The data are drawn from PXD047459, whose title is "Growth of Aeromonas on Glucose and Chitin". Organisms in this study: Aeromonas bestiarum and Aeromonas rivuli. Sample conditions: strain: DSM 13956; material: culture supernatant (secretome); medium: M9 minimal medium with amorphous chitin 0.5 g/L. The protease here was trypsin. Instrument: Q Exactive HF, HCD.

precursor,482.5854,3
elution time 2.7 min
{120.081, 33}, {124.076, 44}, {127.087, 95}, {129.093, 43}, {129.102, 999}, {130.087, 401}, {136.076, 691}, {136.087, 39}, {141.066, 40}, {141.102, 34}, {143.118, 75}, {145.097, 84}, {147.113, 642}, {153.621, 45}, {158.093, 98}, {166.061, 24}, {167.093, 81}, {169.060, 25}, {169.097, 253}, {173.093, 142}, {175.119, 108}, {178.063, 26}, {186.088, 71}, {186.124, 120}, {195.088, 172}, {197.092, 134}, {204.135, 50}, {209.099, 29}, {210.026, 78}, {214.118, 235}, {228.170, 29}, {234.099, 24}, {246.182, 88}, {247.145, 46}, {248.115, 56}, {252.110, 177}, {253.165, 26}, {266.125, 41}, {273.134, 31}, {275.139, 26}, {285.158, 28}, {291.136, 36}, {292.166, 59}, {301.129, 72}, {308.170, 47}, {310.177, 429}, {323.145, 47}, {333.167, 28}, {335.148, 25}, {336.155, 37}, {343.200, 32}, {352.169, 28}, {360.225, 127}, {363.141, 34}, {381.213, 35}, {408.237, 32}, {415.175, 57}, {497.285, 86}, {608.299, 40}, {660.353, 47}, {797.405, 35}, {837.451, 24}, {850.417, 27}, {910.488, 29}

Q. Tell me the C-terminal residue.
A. Lysine, i.e. K.

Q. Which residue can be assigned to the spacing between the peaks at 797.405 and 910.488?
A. The distance between the peaks is 113.083, which fits the residue mass of leucine or isoleucine (L/I), 113.084.

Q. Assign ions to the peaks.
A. {"129.102": "y1-H2O", "130.087": "y1-NH3", "136.076": "imm(Y)", "147.113": "y1", "186.124": "a2", "197.092": "b2-NH3", "214.118": "b2", "228.170": "y2-H2O", "246.182": "y2", "252.110": "internal GHG", "266.125": "internal AGH", "285.158": "b3", "308.170": "internal HGL", "323.145": "internal AGHG", "343.200": "y3-NH3", "360.225": "y3", "415.175": "internal YHN", "497.285": "y4", "608.299": "y11-NH3(2+)", "660.353": "y5", "797.405": "y6", "910.488": "y7"}

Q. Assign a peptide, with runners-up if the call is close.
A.
- VNAGHGLHYHNVK - near certain, 99%

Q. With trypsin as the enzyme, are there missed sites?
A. Zero.